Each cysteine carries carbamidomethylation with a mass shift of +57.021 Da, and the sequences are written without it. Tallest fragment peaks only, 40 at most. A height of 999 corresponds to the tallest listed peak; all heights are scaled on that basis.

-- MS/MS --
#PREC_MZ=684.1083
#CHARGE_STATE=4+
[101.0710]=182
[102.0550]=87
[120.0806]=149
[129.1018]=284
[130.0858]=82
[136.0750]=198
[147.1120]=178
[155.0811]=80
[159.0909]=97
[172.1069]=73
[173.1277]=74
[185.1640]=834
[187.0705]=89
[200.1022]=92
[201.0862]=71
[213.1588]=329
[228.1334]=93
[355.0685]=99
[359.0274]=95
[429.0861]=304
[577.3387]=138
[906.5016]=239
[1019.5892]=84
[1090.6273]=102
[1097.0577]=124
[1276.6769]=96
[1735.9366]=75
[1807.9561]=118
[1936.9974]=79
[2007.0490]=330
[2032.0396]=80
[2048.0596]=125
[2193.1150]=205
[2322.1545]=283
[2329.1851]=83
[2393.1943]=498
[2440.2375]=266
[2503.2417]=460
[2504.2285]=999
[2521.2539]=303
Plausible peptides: {"IVQAEGEAEAAKM(ox)LGEALSKNPGYIK": "fairly high, 90%"}
PTMs: oxidation on M13; Chemical formula: C119H197N31O40S; Calculated monoisotopic mass: 2732.4055 Da; Bond coverage: 11 of 25; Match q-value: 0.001; Observed mass: 2732.404 Da
Labelled peaks: immonium Q at 101.0710, immonium E at 102.0550, y(1)-H2O at 129.1018, y(1)-NH3 at 130.0858, immonium Y at 136.0750, y(1) at 147.1120, int(PG) at 155.0811, int(QA-CO) at 172.1069, a(2) at 185.1640, int(EG) at 187.0705, int(QA) at 200.1022, int(AE) at 201.0862, b(2) at 213.1588, int(VQ) at 228.1334, y(8) at 906.5016, y(9) at 1019.5892, y(10) at 1090.6273, y(21)++ at 1097.0577, y(12) at 1276.6769, y(16) at 1735.9366, y(19) at 2007.0490, y(21) at 2193.1150, y(22) at 2322.1545, y(23)-CH4SO at 2329.1851, y(23) at 2393.1943, y(24)-H2O at 2503.2417, y(24)-NH3 at 2504.2285, y(24) at 2521.2539

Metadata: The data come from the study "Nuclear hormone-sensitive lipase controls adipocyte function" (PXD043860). The sample under study is from Homo sapiens. The digest was prepared with trypsin. Instrument for these spectra: Q Exactive. Peaks come from MaxQuant's processed lists, in which most multiply charged fragments are given as 1+.